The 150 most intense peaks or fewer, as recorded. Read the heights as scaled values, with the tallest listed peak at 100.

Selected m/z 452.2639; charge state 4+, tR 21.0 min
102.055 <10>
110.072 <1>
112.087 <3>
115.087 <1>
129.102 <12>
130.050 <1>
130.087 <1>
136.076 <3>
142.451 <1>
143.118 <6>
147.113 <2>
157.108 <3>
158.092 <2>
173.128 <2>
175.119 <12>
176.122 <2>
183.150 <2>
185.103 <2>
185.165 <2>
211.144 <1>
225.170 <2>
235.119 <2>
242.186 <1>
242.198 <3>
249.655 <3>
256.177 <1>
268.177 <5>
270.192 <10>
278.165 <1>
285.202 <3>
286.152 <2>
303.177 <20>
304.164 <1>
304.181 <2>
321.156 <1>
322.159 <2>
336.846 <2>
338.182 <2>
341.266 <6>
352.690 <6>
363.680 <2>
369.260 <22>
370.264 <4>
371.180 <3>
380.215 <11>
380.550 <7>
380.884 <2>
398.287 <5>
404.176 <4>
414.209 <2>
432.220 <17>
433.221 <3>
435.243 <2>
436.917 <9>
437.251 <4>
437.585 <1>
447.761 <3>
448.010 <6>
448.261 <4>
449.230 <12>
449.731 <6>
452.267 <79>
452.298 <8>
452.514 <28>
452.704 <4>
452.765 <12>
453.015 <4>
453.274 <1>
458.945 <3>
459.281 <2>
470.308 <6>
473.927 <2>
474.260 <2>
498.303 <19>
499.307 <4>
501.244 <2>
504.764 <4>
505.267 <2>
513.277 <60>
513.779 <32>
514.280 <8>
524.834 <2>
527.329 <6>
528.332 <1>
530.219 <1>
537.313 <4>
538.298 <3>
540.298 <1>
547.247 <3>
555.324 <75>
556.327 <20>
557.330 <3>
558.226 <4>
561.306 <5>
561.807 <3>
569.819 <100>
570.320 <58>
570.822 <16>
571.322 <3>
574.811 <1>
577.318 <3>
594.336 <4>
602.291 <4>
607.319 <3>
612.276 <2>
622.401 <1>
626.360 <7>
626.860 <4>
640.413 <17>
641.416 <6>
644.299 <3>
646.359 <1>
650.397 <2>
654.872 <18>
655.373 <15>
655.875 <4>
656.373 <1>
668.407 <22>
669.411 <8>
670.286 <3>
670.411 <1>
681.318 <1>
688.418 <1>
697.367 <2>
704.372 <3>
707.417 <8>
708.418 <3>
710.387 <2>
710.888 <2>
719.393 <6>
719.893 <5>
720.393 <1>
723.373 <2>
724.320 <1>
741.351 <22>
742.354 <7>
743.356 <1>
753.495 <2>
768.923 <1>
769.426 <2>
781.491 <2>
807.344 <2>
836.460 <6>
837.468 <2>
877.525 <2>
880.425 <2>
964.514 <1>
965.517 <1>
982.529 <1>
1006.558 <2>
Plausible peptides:
- RIVEGILKRPPDEQR	0.99
Mass error: -0.4 ppm; Cleavages seen: 13 of 14; Source protein: Elongin-B (ELOB, Q15370); Position in protein: 29-43; Residues whose order the peaks leave open: R1-I2
Annotated peaks: 102.055 [E immonium] | 112.087 [R-NH3 immonium] | 157.108 [y1-H2O] | 158.092 [y1-NH3] | 175.119 [y1] | 176.122 [y1 M+1] | 242.186 [internal-LK] | 242.198 [a2] | 249.655 [b4^2] | 270.192 [b2] | 278.165 [b5^2] | 285.202 [internal-KR] | 286.152 [y2-NH3] | 303.177 [y2] | 304.181 [y2 M+1] | 341.266 [a3] | 369.260 [b3] | 370.264 [b3 M+1] | 371.180 [y6^2] | 380.215 [y9^3] | 380.550 [y9^3 M+1] | 380.884 [y9^3 M+2] | 398.287 [internal-LKR] | 414.209 [y3-H2O] | 432.220 [y3] | 433.221 [y3 M+1] | 436.917 [y11^3] | 437.251 [y11^3 M+1] | 437.585 [y11^3 M+2] | 447.761 [precursor-H2O^4] | 448.010 [precursor-NH3^4] | 448.261 [precursor-NH3^4 M+1] | 449.230 [y7^2] | 449.731 [y7^2 M+1] | 452.267 [precursor^4] | 452.514 [precursor^4 M+1] | 452.765 [precursor^4 M+2] | 453.015 [precursor^4 M+3] | 458.945 [b12^3] | 459.281 [b12^3 M+1] | 470.308 [a4] | 498.303 [b4] | 499.307 [b4 M+1] | 504.764 [y8-NH3^2] | 505.267 [y8-NH3^2 M+1] | 513.277 [y8^2] | 513.779 [y8^2 M+1] | 514.280 [y8^2 M+2] | 524.834 [b9-NH3^2] | 527.329 [a5] | 528.332 [a5 M+1] | 530.219 [y4-NH3] | 537.313 [b5-H2O] | 538.298 [b5-NH3] | 547.247 [y4] | 555.324 [b5] | 556.327 [b5 M+1] | 557.330 [b5 M+2] | 561.306 [y9-NH3^2] | 561.807 [y9-NH3^2 M+1] | 569.819 [y9^2] | 570.320 [y9^2 M+1] | 570.822 [y9^2 M+2] | 571.322 [y9^2 M+3] | 626.360 [y10^2] | 626.860 [y10^2 M+1] | 640.413 [a6] | 641.416 [a6 M+1] | 644.299 [y5] | 646.359 [y11-NH3^2] | 650.397 [b6-H2O] | 654.872 [y11^2] | 655.373 [y11^2 M+1] | 655.875 [y11^2 M+2] | 656.373 [y11^2 M+3] | 668.407 [b6] | 669.411 [b6 M+1] | 670.411 [b6 M+2] | 710.387 [y12-H2O^2] | 710.888 [y12-H2O^2 M+1] | 719.393 [y12^2] | 719.893 [y12^2 M+1] | 720.393 [y12^2 M+2] | 724.320 [y6-NH3] | 741.351 [y6] | 742.354 [y6 M+1] | 743.356 [y6 M+2] | 753.495 [a7] | 768.923 [y13^2] | 769.426 [y13^2 M+1] | 781.491 [b7] | 880.425 [y7-NH3]

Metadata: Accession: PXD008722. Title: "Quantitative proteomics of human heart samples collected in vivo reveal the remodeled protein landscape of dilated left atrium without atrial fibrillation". In terms of species, the sample is from Homo sapiens. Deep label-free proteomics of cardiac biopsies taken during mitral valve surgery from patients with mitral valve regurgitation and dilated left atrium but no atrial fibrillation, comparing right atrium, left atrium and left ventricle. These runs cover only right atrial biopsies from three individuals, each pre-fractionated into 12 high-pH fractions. Recorded for this sample: material: right atrium biopsy; clinical group: mitral valve regurgitation; fraction: 10. Proteins were subjected to digestion with trypsin. The peptide ions were fragmented by HCD; the mass spectrometer was Q Exactive.